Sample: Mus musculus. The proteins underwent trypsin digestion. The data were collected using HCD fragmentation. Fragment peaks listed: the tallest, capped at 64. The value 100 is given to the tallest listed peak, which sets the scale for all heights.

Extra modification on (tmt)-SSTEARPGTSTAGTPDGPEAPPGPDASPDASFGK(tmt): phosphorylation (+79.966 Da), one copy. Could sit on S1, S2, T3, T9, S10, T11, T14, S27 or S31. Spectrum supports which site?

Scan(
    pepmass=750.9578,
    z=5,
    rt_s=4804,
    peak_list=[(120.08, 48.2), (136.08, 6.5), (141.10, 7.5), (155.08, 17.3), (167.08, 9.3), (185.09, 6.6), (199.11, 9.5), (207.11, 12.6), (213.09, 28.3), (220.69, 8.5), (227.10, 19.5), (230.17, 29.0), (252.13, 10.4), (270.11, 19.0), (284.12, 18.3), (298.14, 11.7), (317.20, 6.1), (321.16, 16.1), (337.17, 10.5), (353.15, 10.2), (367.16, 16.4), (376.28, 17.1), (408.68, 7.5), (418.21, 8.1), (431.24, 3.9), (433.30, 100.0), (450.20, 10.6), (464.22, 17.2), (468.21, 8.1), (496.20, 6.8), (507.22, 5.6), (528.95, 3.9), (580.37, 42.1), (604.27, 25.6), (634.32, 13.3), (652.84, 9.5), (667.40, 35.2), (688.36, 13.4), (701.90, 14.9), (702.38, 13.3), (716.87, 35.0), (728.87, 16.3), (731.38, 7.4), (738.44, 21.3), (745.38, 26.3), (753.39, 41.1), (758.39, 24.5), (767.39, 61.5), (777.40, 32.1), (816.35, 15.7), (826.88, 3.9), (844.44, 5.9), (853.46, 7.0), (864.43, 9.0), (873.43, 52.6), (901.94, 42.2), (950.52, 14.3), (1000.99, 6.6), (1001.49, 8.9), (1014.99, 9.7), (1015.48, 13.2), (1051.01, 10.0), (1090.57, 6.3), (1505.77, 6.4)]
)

The modification is on S27: (tmt)-SSTEARPGTSTAGTPDGPEAPPGPDAS(ph)PDASFGK(tmt). The assignment to S27 agrees with y4 at 667.40, y5 at 738.44 and y7 at 950.52, while the assignment to S31 does not. With the modification on S27 there is a fit to b14++ at 767.39, b16++ at 873.43 and b17++ at 901.94; with it on T14 there is not. Fits S27, not T11: b14++ at 767.39, b16++ at 873.43 and b17++ at 901.94.

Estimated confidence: almost certain, 99%
Matched peaks: {"376.28": "y1", "433.30": "y2", "580.37": "y3", "667.40": "y4", "738.44": "y5", "853.46": "y6", "950.52": "y7", "317.20": "b1", "634.32": "b4", "431.24": "b6++", "652.84": "b11++", "688.36": "b12++", "716.87": "b13++", "767.39": "b14++", "873.43": "b16++", "901.94": "b17++", "1014.99": "b19++", "1090.57": "y9-H3PO4", "728.87": "y13-H3PO4++", "777.40": "y14-H3PO4++", "844.44": "b6-NH3", "758.39": "b14-H2O++", "864.43": "b16-H2O++", "155.08": "int(PG)", "185.09": "int(PD-CO)", "199.11": "int(TP)", "213.09": "int(PD)", "227.10": "int(PE)", "252.13": "int(PPG)", "270.11": "int(PDG)", "284.12": "int(GPE)", "298.14": "int(PEA)", "367.16": "int(PDGP)", "464.22": "int(PPGPD)", "496.20": "int(PDGPE)", "120.08": "immonium F", "230.17": "tag ion", "1015.48": "b19++ iso1"}